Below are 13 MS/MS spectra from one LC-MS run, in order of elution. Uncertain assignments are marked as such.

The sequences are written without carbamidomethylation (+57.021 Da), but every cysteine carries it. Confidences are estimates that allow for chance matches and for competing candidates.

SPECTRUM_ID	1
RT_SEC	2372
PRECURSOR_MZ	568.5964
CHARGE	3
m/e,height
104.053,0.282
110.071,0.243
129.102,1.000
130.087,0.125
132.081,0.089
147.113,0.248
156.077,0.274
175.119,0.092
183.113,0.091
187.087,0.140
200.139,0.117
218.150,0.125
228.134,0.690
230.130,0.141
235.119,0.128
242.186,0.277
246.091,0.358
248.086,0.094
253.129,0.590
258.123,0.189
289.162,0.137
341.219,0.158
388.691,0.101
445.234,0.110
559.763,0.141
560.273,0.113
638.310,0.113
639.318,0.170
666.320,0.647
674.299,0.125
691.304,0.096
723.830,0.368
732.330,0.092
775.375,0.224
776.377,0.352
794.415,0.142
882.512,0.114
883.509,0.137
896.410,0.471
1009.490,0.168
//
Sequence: AWVARGENEGETDNR, probability 0.85
Modified residues: none
Error: +0.8 ppm
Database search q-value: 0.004
Neutral mass: 1702.767 Da
Residues the ladder does not order: A1-W2, A4-E9, G10-D13
Annotation:
y13²⁺: 723.830
b2: 258.123
a2: 230.130
y2: 289.162
y12²⁺: 674.299
y6: 691.304
y1: 175.119

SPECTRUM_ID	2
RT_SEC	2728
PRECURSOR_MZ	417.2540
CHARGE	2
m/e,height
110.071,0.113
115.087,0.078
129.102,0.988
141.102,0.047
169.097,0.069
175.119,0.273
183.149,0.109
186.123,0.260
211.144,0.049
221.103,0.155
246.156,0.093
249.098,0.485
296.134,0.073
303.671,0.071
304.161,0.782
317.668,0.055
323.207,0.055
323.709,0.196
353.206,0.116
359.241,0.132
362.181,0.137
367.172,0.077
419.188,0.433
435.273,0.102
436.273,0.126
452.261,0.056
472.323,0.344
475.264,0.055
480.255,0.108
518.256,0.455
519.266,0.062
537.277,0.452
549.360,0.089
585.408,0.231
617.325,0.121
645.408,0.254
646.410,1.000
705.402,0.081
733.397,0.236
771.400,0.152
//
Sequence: no peptide assigned
Neutral mass: 832.493 Da
Some peaks fit a peptide that may have been co-isolated: AGTHIGPVVDER/3 at m/z 417.55, with y1 175.119, y2 304.161, b4 367.172, y3 419.188, b5 480.255, y4 518.256, b6 537.277, y5 617.325, b8 733.397, y7 771.400

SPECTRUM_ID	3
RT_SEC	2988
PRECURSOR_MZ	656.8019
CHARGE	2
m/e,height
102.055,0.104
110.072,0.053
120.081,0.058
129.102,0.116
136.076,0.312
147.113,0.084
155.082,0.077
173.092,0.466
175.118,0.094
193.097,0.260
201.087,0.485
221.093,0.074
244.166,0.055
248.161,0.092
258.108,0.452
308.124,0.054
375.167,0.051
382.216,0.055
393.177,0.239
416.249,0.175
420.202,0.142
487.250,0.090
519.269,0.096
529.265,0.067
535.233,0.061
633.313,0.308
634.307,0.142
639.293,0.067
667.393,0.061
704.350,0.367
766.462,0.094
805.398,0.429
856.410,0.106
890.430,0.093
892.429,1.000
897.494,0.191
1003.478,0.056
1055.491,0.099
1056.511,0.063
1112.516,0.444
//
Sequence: not identified
Neutral mass: 1311.589 Da

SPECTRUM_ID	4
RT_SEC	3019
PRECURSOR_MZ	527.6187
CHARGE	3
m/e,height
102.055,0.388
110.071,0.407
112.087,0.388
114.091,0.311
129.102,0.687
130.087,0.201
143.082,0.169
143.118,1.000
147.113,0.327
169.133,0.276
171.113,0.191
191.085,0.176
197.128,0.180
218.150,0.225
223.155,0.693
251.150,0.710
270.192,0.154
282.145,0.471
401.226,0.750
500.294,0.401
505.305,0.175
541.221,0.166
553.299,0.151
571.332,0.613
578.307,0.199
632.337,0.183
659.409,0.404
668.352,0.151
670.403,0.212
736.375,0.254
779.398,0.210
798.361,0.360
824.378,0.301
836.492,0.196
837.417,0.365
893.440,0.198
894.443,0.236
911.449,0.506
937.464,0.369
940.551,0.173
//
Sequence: unidentified
Neutral mass: 1579.834 Da

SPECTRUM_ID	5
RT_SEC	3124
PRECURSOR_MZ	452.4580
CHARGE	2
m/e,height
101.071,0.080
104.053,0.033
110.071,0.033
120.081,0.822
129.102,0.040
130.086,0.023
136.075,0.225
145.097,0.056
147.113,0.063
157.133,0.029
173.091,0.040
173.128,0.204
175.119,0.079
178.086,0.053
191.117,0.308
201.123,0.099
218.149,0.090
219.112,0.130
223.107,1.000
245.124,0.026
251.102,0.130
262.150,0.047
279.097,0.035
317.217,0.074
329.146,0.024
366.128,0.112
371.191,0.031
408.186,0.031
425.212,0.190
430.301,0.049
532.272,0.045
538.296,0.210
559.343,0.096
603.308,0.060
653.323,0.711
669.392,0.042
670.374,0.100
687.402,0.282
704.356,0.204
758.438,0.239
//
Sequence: unknown
Neutral mass: 902.901 Da
Some peaks fit a peptide that may have been co-isolated: FAQEIVAK/2 at m/z 453.26, with y1 147.113, y2 218.149, b2 219.112, y3 317.217, y4 430.301, y5 559.343, y6 687.402, y7 758.438

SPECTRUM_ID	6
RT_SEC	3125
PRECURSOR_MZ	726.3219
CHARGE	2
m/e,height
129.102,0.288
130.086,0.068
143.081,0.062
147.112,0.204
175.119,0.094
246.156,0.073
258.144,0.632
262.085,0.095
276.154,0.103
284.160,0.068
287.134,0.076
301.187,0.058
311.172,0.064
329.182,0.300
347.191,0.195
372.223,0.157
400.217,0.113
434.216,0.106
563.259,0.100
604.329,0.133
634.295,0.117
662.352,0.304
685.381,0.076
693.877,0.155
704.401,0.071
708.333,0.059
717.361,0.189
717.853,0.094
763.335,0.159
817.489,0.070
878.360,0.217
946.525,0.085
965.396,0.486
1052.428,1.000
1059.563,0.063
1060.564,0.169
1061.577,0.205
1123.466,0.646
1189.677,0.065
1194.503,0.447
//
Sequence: SGIAASSDEAEGMAR, probability 0.99
Modified residues: none
Error: -4.5 ppm
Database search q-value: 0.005
Neutral mass: 1450.629 Da
Residues the ladder does not order: S1-I3, G12-M13
Annotation:
y10: 1052.428
y11: 1123.466
b3: 258.144
y9: 965.396
y12: 1194.503
b4: 329.182
y8: 878.360
y7: 763.335
a5: 372.223
y6: 634.295
b5: 400.217
y4: 434.216
y5: 563.259
y1: 175.119
y2: 246.156
b4-H2O: 311.172
int AA: 143.081
a4: 301.187

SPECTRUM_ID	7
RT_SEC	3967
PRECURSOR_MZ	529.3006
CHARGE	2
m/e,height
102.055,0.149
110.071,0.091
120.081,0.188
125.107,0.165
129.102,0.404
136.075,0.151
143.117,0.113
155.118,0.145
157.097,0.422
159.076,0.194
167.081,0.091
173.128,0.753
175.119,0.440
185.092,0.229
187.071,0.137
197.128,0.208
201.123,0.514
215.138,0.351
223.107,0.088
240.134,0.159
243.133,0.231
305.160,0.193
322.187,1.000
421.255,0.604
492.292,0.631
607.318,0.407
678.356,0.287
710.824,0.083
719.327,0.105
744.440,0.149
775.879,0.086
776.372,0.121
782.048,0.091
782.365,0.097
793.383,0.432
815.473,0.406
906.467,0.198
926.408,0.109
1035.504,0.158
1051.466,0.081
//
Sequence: LEAGGLLTQR, probability 0.55
Neutral mass: 1056.587 Da
Annotation:
y1: 175.119
y8: 815.473
a2: 215.138
b2: 243.133
E immonium: 102.055
y7: 744.440

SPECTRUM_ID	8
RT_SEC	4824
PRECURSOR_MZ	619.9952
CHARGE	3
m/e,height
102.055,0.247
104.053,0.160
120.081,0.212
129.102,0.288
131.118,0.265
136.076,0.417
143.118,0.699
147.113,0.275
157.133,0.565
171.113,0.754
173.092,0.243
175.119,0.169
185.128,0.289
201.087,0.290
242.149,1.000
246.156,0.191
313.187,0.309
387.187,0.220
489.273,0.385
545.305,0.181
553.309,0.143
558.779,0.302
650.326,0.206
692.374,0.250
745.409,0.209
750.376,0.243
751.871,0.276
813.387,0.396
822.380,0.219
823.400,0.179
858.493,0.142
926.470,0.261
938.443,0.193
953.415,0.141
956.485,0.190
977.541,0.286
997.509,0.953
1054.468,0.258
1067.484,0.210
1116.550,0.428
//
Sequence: none found
Neutral mass: 1856.964 Da
Some peaks fit a peptide that may have been co-isolated: LQALYEQAFR/2 at m/z 619.83, with y1 175.119, b2 242.149, b3 313.187, y5 650.326, y6 813.387, y7 926.470, y8 997.509

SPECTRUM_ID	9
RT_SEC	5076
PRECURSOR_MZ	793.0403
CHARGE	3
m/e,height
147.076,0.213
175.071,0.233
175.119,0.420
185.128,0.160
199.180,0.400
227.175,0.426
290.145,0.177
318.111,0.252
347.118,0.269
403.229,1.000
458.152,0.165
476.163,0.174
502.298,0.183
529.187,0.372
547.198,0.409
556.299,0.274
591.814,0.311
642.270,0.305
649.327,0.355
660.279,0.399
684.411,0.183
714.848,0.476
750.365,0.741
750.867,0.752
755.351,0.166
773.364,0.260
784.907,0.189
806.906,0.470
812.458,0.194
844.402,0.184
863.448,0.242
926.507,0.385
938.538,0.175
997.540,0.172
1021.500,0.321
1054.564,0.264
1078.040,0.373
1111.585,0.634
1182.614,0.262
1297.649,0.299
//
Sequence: unknown
Neutral mass: 2376.099 Da

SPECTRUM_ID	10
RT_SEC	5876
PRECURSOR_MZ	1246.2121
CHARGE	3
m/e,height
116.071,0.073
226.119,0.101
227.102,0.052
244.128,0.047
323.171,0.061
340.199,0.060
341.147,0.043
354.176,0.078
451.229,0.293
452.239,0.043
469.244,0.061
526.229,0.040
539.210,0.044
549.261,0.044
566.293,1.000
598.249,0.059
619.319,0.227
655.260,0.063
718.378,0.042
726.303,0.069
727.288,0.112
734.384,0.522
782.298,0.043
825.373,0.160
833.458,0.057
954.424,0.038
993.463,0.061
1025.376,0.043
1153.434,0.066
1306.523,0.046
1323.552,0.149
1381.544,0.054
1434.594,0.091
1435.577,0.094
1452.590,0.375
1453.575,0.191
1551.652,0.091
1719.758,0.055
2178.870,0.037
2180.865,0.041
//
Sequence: GPDGPDQDQDQGLEPDQEQEPDQGQEAVPAPPQQP, probability 0.90
Modified residues: none
Error: +2.7 ppm
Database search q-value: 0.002
Neutral mass: 3735.614 Da
Residues the ladder does not order: G1-D6, Q7-D8, Q9-D10, G12-L13, P15-E20, P21-A27, P29-A30, P32-Q33
Annotation:
y5: 566.293
y7: 734.384
b14: 1452.590
y4-H2O: 451.229
int PAPPQQ: 619.319
b13: 1323.552
int PDQEQE: 727.288
y2-H2O: 226.119
b14-NH3: 1435.577
b14-H2O: 1434.594
y3-H2O: 354.176
y1: 116.071
b11: 1153.434
y4: 469.244
int PPQ: 323.171
int PDQEQ: 598.249
y8: 833.458
y2-NH3: 227.102
y2: 244.128
b13-NH3: 1306.523
b6: 539.210
y5-NH3: 549.261
b10: 1025.376
b8: 782.298
int PDQ: 341.147
int PDQGQ: 526.229
b20: 2178.870

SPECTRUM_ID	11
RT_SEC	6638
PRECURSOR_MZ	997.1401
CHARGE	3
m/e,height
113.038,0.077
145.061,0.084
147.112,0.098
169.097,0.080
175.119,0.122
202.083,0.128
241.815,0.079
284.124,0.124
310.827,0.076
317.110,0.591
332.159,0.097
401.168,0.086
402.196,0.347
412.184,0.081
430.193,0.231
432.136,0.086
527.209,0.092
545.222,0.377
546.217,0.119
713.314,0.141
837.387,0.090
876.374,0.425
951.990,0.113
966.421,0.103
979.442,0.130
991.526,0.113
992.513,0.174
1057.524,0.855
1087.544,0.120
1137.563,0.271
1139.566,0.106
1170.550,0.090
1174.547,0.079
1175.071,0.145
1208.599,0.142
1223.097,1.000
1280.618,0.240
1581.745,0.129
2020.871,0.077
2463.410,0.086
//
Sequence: SGGDIDPAYPDISDDEIRETIEANQLR, probability 0.90
Modified residues: none
Error: +1.2 ppm
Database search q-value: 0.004
Neutral mass: 2988.398 Da
Residues the ladder does not order: S1-G2, P7-A8, P10-L26
Annotation:
y21²⁺: 1223.097
y18²⁺: 1057.524
b4: 317.110
b9: 876.374
b6: 545.222
a5: 402.196
y22²⁺: 1280.618
b5: 430.193
b8: 713.314
b3: 202.083
int DPA: 284.124
y1: 175.119
int PAY: 332.159
b6-H2O: 527.209
int GDID: 401.168
b2: 145.061
b5-H2O: 412.184
int PA: 169.097

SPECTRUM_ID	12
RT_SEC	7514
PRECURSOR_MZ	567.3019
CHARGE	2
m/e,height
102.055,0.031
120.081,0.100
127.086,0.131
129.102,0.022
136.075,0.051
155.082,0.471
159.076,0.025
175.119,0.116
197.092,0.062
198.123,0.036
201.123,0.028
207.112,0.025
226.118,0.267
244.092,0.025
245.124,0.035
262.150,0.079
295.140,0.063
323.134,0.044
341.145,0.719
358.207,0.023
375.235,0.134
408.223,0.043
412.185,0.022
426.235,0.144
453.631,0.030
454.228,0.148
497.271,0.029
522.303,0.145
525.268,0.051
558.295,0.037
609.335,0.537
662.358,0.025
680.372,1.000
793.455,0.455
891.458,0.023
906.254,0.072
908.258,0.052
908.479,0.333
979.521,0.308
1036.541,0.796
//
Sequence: TSFLYFLSR, probability 0.40; or QDPALHPLSR, probability 0.20
Neutral mass: 1132.589 Da
Annotation (top candidate):
y4: 522.303
y3: 375.235
y1: 175.119
F immonium: 120.081
y2: 262.150
Y immonium: 136.075
p-H2O²⁺: 558.295
y2-NH3: 245.124
y3-NH3: 358.207

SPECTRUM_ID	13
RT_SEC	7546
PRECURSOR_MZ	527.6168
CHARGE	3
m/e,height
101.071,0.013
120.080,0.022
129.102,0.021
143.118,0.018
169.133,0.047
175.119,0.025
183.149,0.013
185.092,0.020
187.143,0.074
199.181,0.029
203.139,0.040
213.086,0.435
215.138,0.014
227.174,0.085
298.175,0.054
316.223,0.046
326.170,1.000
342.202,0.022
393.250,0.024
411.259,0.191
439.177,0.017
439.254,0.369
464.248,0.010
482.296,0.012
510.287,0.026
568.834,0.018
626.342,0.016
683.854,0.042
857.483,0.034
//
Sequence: unidentified
Neutral mass: 1579.829 Da

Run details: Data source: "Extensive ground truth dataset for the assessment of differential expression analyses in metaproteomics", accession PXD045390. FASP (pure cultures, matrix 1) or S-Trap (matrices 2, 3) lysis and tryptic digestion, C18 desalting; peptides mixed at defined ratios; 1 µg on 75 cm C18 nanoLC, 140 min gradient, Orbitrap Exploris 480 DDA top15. Proteolysis: trypsin. Note that the data were acquired on Orbitrap Exploris 480 with HCD fragmentation.